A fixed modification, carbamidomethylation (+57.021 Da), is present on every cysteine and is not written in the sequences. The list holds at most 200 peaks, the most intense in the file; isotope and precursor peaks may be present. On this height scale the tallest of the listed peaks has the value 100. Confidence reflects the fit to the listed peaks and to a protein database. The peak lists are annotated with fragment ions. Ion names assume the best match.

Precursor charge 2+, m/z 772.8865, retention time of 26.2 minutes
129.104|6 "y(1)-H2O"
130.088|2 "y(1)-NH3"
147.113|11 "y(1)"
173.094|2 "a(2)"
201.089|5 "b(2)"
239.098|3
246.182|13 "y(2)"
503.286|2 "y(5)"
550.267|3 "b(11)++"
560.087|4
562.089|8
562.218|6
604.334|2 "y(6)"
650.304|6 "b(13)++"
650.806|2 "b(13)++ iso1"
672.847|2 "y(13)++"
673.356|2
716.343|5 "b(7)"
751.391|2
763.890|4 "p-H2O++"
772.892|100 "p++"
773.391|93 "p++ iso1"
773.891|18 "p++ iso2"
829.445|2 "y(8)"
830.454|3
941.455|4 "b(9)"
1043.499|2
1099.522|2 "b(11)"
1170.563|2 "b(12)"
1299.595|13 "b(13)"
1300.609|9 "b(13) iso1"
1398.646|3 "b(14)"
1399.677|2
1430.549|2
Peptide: AESTGRNPQTGAEVK
How sure: 99%
Formula: C62H105N21O25 | Cleavages seen: 8 of 14 | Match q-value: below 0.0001 | Measured neutral mass: 1543.758 Da | Order taken from the database: A1-E2, S3-N7, P8-Q9

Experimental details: Protein cleavage by trypsin. Instrument of acquisition: Q Exactive.